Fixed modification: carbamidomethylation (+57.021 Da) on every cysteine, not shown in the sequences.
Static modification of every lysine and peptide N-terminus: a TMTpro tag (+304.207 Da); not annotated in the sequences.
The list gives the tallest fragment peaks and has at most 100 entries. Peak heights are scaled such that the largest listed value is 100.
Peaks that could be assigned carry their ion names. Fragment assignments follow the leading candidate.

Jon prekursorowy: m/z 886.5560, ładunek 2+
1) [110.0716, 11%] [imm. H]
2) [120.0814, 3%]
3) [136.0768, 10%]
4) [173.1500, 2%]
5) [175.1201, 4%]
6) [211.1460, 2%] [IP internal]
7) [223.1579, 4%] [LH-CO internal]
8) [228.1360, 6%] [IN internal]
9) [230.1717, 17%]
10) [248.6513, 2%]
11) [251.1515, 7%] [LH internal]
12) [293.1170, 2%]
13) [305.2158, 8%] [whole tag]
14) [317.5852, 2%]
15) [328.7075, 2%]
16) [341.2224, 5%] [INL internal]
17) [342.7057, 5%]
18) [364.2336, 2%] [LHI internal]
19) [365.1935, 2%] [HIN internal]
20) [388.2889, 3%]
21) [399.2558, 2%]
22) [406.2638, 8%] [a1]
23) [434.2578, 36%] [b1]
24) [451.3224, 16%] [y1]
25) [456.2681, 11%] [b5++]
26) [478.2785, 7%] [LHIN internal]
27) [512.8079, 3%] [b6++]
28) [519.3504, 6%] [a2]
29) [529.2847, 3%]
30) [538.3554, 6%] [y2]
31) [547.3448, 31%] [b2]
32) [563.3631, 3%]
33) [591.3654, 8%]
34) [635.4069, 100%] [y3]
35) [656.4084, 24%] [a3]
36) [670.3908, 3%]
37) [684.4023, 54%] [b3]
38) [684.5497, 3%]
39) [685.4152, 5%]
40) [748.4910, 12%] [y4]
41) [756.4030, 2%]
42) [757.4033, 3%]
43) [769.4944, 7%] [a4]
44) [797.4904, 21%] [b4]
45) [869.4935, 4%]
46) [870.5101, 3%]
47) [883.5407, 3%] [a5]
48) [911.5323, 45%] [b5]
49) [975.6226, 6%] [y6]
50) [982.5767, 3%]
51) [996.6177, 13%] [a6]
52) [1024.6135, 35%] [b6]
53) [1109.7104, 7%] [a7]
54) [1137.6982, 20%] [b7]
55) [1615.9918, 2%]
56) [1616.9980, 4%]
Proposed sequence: ELHINLIPSK, 0.99
Elemental formula: C69[13C]14H140N16[15N]4O21 | Precursor mass error: +6.9 ppm | Explained intensity: 84% | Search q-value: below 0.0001 | From protein: Heat shock protein HSP 90-alpha (Hsp90aa1, P07901) | Organism: Mus musculus | Residues whose order the peaks leave open: none

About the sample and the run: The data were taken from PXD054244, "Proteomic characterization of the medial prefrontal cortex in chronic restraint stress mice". Sample from Mus musculus. Recorded for this sample: material: medial prefrontal cortex. Proteolysis: trypsin. Tandem mass spectra were obtained on Orbitrap Fusion Lumos.